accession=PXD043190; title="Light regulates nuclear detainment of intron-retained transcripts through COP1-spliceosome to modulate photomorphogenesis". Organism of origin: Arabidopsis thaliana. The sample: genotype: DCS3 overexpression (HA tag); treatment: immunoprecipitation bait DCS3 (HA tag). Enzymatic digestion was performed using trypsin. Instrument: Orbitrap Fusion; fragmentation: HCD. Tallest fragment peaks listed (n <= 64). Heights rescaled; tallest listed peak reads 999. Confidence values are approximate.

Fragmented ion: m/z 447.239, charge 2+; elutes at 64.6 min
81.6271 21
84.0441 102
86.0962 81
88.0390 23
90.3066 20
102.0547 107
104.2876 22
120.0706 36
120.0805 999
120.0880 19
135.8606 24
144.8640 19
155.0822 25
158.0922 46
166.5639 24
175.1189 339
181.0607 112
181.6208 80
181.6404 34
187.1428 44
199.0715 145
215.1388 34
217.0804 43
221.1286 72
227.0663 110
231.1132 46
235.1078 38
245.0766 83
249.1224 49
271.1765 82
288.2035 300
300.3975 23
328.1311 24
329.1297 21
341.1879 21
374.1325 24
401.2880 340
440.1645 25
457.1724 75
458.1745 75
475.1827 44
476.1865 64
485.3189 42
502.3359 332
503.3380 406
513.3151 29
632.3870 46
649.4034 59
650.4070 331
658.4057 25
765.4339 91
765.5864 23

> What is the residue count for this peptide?
A total of 7 residues.

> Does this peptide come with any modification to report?
The answer is no.

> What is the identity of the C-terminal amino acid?
That is arginine (R).

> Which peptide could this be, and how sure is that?
EDFTIIR
Probability: 98%

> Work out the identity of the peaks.
imm(E-H2O) = 84.0441 | imm(L/I) = 86.0962 | imm(D) = 88.0390 | a1 = 102.0547 | imm(F) = 120.0805 | y1-NH3 = 158.0922 | y1 = 175.1189 | internal TI-CO = 187.1428 | internal TI = 215.1388 | a2 = 217.0804 | internal FT-CO = 221.1286 | b2-H2O = 227.0663 | internal FT-H2O = 231.1132 | b2 = 245.0766 | internal FT = 249.1224 | y2-NH3 = 271.1765 | y2 = 288.2035 | b3-H2O = 374.1325 | y3 = 401.2880 | b4-H2O = 475.1827 | y4 = 502.3359 | y5 = 649.4034